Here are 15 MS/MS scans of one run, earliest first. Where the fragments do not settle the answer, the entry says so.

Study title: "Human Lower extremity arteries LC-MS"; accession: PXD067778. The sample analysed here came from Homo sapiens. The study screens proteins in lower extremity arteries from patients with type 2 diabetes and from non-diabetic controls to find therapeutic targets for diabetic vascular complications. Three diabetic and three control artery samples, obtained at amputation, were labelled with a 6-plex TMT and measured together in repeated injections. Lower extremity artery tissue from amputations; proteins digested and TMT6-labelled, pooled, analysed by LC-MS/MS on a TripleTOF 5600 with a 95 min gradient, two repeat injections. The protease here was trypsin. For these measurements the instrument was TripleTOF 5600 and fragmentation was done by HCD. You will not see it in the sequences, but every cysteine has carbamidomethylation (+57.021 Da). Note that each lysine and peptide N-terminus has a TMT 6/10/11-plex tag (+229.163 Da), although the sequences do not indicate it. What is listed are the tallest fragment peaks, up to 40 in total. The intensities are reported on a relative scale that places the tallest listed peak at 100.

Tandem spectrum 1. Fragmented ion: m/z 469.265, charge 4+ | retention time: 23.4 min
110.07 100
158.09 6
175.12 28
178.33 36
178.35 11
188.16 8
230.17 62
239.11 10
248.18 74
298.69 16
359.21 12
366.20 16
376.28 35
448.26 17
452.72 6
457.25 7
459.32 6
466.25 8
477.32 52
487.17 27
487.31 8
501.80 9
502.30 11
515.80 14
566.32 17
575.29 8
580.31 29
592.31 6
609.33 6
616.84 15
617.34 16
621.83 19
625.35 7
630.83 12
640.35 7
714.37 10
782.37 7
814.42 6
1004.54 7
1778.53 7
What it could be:
1) ESERVTVETHTK: secure
PTMs: only the fixed ones | Elemental formula: C74[13C]8H138N20[15N]2O27 | Bond coverage: 9 of 11 | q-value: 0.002
Peak annotations: 110.07: imm(H), 230.17: cleaved tag, 239.11: int(TH), 298.69: y3-H2O++, 359.21: b1, 366.20: b4++, 376.28: y1, 457.25: b6-H2O++, 459.32: y2-H2O, 466.25: b6++, 477.32: y2, 515.80: b7++, 575.29: b3, 580.31: b8++, 621.83: b9-H2O++, 625.35: precursor+++, 630.83: b9++, 714.37: b4-NH3

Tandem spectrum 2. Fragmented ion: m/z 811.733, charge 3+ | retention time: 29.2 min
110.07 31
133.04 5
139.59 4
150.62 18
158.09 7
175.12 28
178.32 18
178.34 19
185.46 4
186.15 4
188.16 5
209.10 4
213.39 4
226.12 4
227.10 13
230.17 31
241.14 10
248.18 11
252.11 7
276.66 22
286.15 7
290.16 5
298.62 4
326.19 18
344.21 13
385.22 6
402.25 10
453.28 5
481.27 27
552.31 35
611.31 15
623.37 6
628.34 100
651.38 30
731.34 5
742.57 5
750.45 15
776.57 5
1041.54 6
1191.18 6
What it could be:
1) NHAVVCQGCHNAIDPEVQR: secure
PTMs: only the fixed ones | Elemental formula: C97[13C]4H162N33[15N]O32S2 | Bond coverage: 9 of 18 | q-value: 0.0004
Peak annotations: 110.07: imm(H), 133.04: imm(C(cam)), 158.09: y1-NH3, 175.12: y1, 227.10: int(PE), 230.17: cleaved tag, 241.14: b2++, 252.11: int(HN), 276.66: b3++, 286.15: y2-NH3, 326.19: b4++, 344.21: b1, 385.22: y3-NH3, 402.25: y3, 453.28: a2, 481.27: b2, 552.31: b3, 611.31: y5-NH3, 628.34: y5, 651.38: b4, 750.45: b5, 1041.54: y9

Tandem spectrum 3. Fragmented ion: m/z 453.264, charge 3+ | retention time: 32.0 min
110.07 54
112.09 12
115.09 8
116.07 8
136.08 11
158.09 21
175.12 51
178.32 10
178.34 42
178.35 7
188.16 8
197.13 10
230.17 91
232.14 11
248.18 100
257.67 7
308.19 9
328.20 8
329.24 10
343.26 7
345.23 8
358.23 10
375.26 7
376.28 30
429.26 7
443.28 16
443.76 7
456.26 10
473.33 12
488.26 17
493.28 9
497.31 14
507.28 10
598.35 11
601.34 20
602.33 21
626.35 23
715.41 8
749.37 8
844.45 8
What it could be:
1) QRELEQLGR: secure
PTMs: only the fixed ones | Elemental formula: C54[13C]4H101N18[15N]O18 | Bond coverage: 6 of 8 | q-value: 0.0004
Peak annotations: 112.09: imm(R-NH3), 158.09: y1-NH3, 175.12: y1, 230.17: cleaved tag, 232.14: y2, 257.67: b2++, 328.20: y3-NH3, 345.23: y3, 358.23: b1, 456.26: y4-NH3, 497.31: b2-NH3, 507.28: b6++, 626.35: b3-NH3, 715.41: y6, 844.45: y7

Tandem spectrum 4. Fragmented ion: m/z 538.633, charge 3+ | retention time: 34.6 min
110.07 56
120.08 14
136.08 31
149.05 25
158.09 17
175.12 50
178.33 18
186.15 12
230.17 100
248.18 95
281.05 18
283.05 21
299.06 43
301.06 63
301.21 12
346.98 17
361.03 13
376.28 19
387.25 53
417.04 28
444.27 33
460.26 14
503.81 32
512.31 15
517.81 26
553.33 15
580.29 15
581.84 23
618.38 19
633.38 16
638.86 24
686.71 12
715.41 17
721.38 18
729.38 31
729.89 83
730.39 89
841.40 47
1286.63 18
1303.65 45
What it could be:
1) AKDNFAGNYR: secure
PTMs: only the fixed ones | Elemental formula: C66[13C]8H114N18[15N]2O20 | Bond coverage: 8 of 9 | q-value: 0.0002
Peak annotations: 120.08: imm(F), 136.08: imm(Y), 158.09: y1-NH3, 175.12: y1, 230.17: cleaved tag, 301.21: b1, 387.25: b3++, 444.27: b4++, 517.81: b5++, 553.33: b6++, 580.29: y5, 581.84: b7++, 638.86: b8++, 841.40: y7

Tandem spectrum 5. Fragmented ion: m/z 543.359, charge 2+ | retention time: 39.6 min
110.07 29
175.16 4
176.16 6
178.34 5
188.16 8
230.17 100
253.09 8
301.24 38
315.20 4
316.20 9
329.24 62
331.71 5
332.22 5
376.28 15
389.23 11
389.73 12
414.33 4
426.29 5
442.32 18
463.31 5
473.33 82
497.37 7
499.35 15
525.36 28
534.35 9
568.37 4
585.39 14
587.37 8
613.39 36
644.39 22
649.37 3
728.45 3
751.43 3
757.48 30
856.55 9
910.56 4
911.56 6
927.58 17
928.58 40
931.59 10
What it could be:
1) VGGLGPK: uncertain
2) VGLGGPK: outside chance
Peak annotations for the leading candidate: 230.17: cleaved tag, 301.24: a1, 329.24: b1, 376.28: y1, 473.33: y2, 585.39: a5, 613.39: b5, 757.48: y6

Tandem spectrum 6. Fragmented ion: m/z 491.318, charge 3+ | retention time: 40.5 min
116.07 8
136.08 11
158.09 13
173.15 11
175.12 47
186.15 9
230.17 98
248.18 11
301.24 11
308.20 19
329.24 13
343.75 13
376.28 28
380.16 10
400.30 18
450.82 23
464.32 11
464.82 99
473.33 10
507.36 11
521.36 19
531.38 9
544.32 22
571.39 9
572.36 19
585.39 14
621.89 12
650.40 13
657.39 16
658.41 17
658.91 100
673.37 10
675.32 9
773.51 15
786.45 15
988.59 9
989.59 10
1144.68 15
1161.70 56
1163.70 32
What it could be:
1) VKLEIQQR: secure
PTMs: only the fixed ones | Elemental formula: C60[13C]8H120N16[15N]2O17 | Bond coverage: 7 of 7 | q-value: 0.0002
Peak annotations: 158.09: y1-NH3, 175.12: y1, 230.17: cleaved tag, 301.24: a1, 329.24: b1, 343.75: b2++, 400.30: b3++, 464.82: b4++, 521.36: b5++, 544.32: y4, 572.36: y7++, 585.39: b6++, 673.37: y5, 786.45: y6

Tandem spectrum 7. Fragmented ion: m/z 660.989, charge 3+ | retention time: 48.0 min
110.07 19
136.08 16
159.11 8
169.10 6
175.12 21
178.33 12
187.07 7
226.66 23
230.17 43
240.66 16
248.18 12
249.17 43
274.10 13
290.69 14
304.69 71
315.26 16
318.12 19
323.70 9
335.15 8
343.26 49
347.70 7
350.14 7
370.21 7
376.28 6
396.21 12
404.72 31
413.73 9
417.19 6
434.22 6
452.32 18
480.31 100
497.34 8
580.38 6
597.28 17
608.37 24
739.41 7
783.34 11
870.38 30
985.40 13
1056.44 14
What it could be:
1) LHQMSVADSGEYVCR: secure
PTMs: only the fixed ones | Elemental formula: C80[13C]4H134N23[15N]O27S2 | Bond coverage: 13 of 14 | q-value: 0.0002
Peak annotations: 110.07: imm(H), 136.08: imm(Y), 175.12: y1, 187.07: int(AD), 230.17: cleaved tag, 240.66: b2++, 274.10: int(ADS), 304.69: b3++, 315.26: a1, 318.12: y2-NH3, 335.15: y2, 343.26: b1, 350.14: int(GEY), 370.21: b4++, 404.72: b5-H2O++, 413.73: b5++, 417.19: y3-NH3, 434.22: y3, 452.32: a2, 480.31: b2, 580.38: a3, 597.28: y4, 608.37: b3, 739.41: b4, 783.34: y6, 870.38: y7, 985.40: y8, 1056.44: y9

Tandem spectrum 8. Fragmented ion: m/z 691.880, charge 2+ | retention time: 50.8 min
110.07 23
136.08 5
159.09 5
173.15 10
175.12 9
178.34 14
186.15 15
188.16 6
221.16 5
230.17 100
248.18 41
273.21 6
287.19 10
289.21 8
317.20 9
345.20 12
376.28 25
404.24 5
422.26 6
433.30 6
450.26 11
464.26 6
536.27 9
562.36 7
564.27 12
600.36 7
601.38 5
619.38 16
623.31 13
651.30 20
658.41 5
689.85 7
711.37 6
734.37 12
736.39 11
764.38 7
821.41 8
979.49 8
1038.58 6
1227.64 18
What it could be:
1) SSCSIGWK: secure
PTMs: only the fixed ones | Elemental formula: C55[13C]8H101N13[15N]2O17S | Bond coverage: 7 of 7 | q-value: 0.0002
Peak annotations: 159.09: imm(W), 230.17: cleaved tag, 289.21: a1, 317.20: b1, 376.28: y1, 404.24: b2, 536.27: a3, 562.36: y2, 564.27: b3, 619.38: y3, 623.31: a4, 651.30: b4, 736.39: a5, 764.38: b5, 821.41: b6

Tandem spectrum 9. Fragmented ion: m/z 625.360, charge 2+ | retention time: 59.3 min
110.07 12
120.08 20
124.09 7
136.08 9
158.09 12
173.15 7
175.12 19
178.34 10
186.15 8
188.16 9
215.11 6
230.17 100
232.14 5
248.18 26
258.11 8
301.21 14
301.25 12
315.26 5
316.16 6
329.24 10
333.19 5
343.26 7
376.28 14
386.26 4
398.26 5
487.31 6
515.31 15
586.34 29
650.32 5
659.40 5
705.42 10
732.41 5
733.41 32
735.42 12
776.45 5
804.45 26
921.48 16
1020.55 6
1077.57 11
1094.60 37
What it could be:
1) VGEAFALTGR: secure
PTMs: only the fixed ones | Elemental formula: C53[13C]4H93N14[15N]O16 | Bond coverage: 9 of 9 | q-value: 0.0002
Peak annotations: 120.08: imm(F), 158.09: y1-NH3, 175.12: y1, 215.11: y2-NH3, 230.17: cleaved tag, 232.14: y2, 258.11: int(GEA), 301.25: a1, 316.16: y3-NH3, 329.24: b1, 333.19: y3, 386.26: b2, 487.31: a3, 515.31: b3, 586.34: b4, 705.42: a5, 733.41: b5, 735.42: y7, 776.45: a6, 804.45: b6, 921.48: y9

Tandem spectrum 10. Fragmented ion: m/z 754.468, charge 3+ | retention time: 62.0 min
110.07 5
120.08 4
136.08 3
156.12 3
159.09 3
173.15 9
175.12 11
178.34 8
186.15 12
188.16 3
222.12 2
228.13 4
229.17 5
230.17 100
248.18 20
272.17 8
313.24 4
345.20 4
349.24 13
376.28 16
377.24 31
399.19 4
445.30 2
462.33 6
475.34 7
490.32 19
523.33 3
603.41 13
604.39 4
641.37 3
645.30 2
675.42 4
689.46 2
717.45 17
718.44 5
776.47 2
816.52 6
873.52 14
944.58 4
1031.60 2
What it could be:
1) FILNVQSKPTAEVK: secure
PTMs: only the fixed ones | Elemental formula: C96[13C]12H180N21[15N]3O27 | Bond coverage: 12 of 13 | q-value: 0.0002
Peak annotations: 120.08: imm(F), 228.13: int(LN), 230.17: cleaved tag, 349.24: a1, 376.28: y1, 377.24: b1, 399.19: int(PTAE), 445.30: int(SK), 462.33: a2, 475.34: y2, 490.32: b2, 603.41: b3, 675.42: y4, 689.46: a4, 717.45: b4, 776.47: y5, 816.52: b5, 873.52: y6, 944.58: b6, 1031.60: b7

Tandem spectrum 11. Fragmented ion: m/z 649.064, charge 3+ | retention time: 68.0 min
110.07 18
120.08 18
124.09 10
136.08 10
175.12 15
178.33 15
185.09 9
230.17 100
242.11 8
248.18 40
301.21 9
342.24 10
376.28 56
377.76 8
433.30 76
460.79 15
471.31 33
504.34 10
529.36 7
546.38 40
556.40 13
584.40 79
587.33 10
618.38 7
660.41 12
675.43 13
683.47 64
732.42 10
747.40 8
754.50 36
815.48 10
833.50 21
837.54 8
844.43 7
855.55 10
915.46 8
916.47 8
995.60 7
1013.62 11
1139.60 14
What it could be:
1) ALGIVATTGVGTEIGK: secure
PTMs: only the fixed ones | Elemental formula: C81[13C]8H155N19[15N]2O26 | Bond coverage: 12 of 15 | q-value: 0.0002
Peak annotations: 230.17: cleaved tag, 301.21: b1, 376.28: y1, 433.30: y2, 471.31: b3, 529.36: y3-NH3, 546.38: y3, 556.40: a4, 584.40: b4, 675.43: y4, 683.47: b5, 754.50: b6, 815.48: y6-H2O, 833.50: y6, 837.54: b7-H2O, 855.55: b7, 1013.62: b9

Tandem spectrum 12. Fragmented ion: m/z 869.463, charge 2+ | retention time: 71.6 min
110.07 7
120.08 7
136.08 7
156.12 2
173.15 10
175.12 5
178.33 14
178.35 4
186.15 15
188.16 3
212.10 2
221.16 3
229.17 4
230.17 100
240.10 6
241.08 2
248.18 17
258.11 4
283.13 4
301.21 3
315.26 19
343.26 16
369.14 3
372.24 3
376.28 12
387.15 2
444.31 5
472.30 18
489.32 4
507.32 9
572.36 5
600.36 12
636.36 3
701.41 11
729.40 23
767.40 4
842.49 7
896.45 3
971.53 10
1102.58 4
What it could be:
1) IEQEIEMEMK: secure
PTMs: only the fixed ones | Elemental formula: C69[13C]8H130N14[15N]2O24S2 | Bond coverage: 9 of 9 | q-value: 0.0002
Peak annotations: 230.17: cleaved tag, 315.26: a1, 343.26: b1, 369.14: int(EQE-H2O), 376.28: y1, 387.15: int(EQE), 444.31: a2, 472.30: b2, 507.32: y2, 572.36: a3, 600.36: b3, 636.36: y3, 701.41: a4, 729.40: b4, 767.40: y4, 842.49: b5, 896.45: y5, 971.53: b6, 1102.58: b7

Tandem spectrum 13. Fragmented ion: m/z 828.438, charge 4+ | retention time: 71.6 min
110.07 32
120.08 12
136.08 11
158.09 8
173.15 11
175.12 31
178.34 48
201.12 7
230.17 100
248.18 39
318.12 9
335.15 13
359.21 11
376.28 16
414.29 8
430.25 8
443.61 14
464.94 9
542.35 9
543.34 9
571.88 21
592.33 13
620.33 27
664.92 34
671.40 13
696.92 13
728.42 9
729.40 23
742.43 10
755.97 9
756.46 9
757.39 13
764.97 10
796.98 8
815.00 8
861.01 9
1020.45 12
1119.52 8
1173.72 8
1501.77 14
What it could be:
1) KKM[+15.9949]DADLSQLQTEVEEAVQECR: probable
PTMs: oxidation on M3 | Elemental formula: C130[13C]12H239N34[15N]3O48S2 | Bond coverage: 7 of 21 | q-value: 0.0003
Peak annotations: 158.09: y1-NH3, 175.12: y1, 230.17: cleaved tag, 318.12: y2-NH3, 335.15: y2, 464.94: b6+++, 696.92: b6++, 796.98: b8++, 861.01: b9++, 1020.45: y8, 1119.52: y9

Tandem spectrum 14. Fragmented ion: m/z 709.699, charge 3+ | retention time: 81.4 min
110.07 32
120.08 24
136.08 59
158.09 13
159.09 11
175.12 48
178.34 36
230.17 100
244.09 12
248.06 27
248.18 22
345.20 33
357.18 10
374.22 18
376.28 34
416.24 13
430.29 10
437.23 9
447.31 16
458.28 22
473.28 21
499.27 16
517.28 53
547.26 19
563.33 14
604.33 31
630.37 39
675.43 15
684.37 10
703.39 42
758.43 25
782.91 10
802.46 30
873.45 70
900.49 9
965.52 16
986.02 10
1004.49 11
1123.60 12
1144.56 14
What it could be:
1) DATLQDMGTYVVMVGAAR: secure
PTMs: only the fixed ones | Elemental formula: C88[13C]4H152N23[15N]O29S2 | Bond coverage: 14 of 17 | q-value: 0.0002
Peak annotations: 136.08: imm(Y), 158.09: y1-NH3, 175.12: y1, 230.17: cleaved tag, 244.09: int(QD), 345.20: b1, 374.22: y4, 416.24: b2, 473.28: y5, 499.27: b3-H2O, 517.28: b3, 604.33: y6, 630.37: b4, 703.39: y7, 758.43: b5, 802.46: y8, 873.45: b6, 965.52: y9, 1004.49: b7, 1123.60: y11, 1144.56: b9-H2O

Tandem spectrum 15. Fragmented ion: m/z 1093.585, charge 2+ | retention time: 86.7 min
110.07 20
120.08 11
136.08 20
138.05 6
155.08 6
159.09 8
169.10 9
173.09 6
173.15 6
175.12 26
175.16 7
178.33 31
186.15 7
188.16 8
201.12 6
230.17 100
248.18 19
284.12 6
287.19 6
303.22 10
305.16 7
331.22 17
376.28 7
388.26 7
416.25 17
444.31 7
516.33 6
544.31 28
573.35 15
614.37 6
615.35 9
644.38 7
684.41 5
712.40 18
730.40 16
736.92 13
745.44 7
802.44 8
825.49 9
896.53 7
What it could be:
1) TLEATISGLTAGEEYVFR: probable
PTMs: only the fixed ones | Elemental formula: C95[13C]4H157N22[15N]O32 | Bond coverage: 6 of 17 | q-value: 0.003
Peak annotations: 120.08: imm(F), 136.08: imm(Y), 175.12: y1, 230.17: cleaved tag, 303.22: a1, 305.16: y2-NH3, 331.22: b1, 444.31: b2, 573.35: b3, 644.38: b4, 745.44: b5